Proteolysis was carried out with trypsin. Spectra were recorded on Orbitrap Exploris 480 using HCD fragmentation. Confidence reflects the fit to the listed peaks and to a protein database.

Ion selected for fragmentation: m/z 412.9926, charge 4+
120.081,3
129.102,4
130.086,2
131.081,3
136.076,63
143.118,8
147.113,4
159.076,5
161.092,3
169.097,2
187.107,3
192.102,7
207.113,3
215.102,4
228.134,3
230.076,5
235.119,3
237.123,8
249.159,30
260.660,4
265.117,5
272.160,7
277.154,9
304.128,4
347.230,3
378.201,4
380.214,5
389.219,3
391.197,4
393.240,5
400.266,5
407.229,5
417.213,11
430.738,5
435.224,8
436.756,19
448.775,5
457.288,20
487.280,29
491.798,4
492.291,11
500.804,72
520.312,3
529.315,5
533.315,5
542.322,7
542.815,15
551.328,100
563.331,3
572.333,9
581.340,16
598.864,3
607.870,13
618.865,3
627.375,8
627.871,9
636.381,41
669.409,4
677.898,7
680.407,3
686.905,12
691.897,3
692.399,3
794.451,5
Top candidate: LYTGITSNLNRRIK
Reliability: 99%
PTMs: none | Precursor error: -0.5 ppm | Backbone bonds with an ion: 8 of 13 | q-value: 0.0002 | Precursor neutral mass: 1647.941 Da
Explained peaks: 147.113 is y1, 400.266 is y6++, 457.288 is y7++, 500.804 is y8++, 551.328 is y9++, 607.870 is y10++, 636.381 is y11++, 686.905 is y12++, 277.154 is b2, 378.201 is b3, 435.224 is b4, 129.102 is y1-H2O, 130.086 is y1-NH3, 669.409 is y5-NH3, 448.775 is y7-NH3++, 491.798 is y8-H2O++, 492.291 is y8-NH3++, 542.322 is y9-H2O++, 542.815 is y9-NH3++, 598.864 is y10-H2O++, 627.375 is y11-H2O++, 627.871 is y11-NH3++, 677.898 is y12-H2O++, 417.213 is b4-H2O, 249.159 is a2, 407.229 is a4, 131.081 is TG-CO internal, 159.076 is TG internal, 228.134 is NL internal, 237.123 is YT-CO internal, 265.117 is YT internal, 272.160 is TGI internal, 136.076 is immonium Y